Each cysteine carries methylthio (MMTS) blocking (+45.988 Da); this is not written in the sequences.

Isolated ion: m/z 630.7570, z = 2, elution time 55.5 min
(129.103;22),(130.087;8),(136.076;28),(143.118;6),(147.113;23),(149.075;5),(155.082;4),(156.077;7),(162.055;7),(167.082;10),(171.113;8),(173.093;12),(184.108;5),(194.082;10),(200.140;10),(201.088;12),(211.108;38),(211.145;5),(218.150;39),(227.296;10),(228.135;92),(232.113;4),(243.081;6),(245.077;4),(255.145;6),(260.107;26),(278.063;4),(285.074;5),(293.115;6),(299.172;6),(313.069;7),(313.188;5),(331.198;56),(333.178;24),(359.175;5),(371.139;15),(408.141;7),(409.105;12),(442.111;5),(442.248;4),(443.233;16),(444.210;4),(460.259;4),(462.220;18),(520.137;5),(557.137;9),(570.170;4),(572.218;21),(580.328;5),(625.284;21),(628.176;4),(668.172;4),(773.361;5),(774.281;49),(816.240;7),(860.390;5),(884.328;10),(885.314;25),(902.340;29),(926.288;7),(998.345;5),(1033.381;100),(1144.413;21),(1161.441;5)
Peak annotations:
- y(1)-H2O, 129.103
- y(1)-NH3, 130.087
- immonium Y, 136.076
- y(1), 147.113
- a(2), 200.140
- b(2)-NH3, 211.108
- y(2), 218.150
- b(2), 228.135
- internal QM-CO, 232.113
- internal ED, 245.077
- internal QM, 260.107
- internal QC, 278.063
- internal CY-CO, 285.074
- internal YE, 293.115
- internal CY, 313.069
- y(3), 333.178
- b(3), 359.175
- internal YED, 408.141
- internal MQC, 409.105
- internal CYE, 442.111
- y(4)-H2O, 444.210
- y(4), 462.220
- internal CYED, 557.137
- internal QCYE, 570.170
- y(9)-H2O++, 572.218
- y(5), 625.284
- y(6), 774.281
- y(7)-H2O, 884.328
- y(7)-NH3, 885.314
- y(7), 902.340
- y(8), 1033.381
- y(9)-NH3, 1144.413
- y(9), 1161.441
Leading candidate: VQMQCYEDAK
Posterior probability: 0.99
Also possible: none
Modifications: only the fixed ones
Chemical formula: C51H81N13O18S3
Calculated monoisotopic mass: 1259.4985 Da
Precursor error: +0.8 ppm
Intensity explained: 72%
Backbone bonds with an ion: 9 of 9
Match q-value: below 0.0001
Order not fixed by the main ion series: none

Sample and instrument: Organism: Arabidopsis thaliana. The sample: strain: Col-0; material: seedlings, 7-day-old; extract: streptavidin pull-down of biotinylated proteins, on-bead trypsin digest. Protease: trypsin. MS2 spectra: HCD, acquired on Orbitrap Exploris 480.